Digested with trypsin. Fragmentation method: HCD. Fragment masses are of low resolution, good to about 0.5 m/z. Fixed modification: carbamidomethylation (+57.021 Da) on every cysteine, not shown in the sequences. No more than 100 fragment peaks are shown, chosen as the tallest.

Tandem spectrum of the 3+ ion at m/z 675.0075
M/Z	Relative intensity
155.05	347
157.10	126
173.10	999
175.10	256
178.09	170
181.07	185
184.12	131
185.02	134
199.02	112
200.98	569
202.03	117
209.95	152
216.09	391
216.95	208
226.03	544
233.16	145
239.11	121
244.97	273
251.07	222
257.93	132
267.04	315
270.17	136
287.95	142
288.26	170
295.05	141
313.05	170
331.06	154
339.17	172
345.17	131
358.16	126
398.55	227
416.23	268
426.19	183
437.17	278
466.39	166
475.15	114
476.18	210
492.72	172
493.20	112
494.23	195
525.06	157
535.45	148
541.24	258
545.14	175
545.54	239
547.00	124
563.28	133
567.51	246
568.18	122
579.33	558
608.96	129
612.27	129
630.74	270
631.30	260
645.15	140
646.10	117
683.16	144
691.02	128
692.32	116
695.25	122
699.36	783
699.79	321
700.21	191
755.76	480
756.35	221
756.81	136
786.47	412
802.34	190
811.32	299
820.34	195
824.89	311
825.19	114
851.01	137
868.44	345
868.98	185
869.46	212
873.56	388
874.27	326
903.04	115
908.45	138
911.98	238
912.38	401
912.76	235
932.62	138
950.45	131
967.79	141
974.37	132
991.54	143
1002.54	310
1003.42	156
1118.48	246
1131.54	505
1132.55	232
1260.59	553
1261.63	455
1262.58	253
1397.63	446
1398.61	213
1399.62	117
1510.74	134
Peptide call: AESPQLHEEESLKEQLR, 0.99
PTMs: none
Molecular formula: C85H139N25O32
Calculated mass: 2022.0018 Da
Intensity explained: 41%
Cleavages seen: 12 of 16
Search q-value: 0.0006
Neutral mass: 2022.001 Da
Termini: one end was not made by the enzyme
Fragment annotation: {"y1-18": 157.10, "a2": 173.10, "y1": 175.10, "b2": 200.98, "y2-18": 270.17, "y3": 416.23, "y7^2+": 437.17, "y4": 545.14, "y14^3+ or b15^3+": 579.33, "y10^2+": 630.74, "y11^2+": 699.36, "y12^2+": 755.76, "y6": 786.47, "y13^2+": 820.34, "y14^2+ or b15^2+": 868.44, "y7": 873.56, "y15^2+": 912.38, "y8": 1002.54, "y9": 1131.54, "y9 iso1": 1132.55, "y10": 1260.59, "y10 iso1": 1261.63, "y11": 1397.63, "y11 iso1": 1398.61, "y12": 1510.74}